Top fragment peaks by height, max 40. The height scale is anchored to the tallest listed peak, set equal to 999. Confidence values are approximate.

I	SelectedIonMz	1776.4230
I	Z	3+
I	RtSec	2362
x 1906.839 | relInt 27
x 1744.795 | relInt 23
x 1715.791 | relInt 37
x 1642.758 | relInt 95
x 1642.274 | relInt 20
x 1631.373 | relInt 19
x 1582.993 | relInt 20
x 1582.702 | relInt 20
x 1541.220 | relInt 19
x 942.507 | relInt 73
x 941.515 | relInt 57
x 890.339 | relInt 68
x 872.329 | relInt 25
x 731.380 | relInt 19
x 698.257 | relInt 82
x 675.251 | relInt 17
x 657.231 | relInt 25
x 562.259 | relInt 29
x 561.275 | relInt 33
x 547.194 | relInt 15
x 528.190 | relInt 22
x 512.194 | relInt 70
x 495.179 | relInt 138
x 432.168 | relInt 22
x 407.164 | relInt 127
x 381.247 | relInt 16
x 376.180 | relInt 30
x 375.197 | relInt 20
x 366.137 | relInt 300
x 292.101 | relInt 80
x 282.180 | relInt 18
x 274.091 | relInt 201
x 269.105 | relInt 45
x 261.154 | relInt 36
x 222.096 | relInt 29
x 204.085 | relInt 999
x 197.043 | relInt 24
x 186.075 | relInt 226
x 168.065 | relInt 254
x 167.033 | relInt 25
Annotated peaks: no assignments
Peptide candidates: not identified
Precursor neutral mass: 5326.247 Da

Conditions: enzyme=trypsin. The fragmentation method was HCD.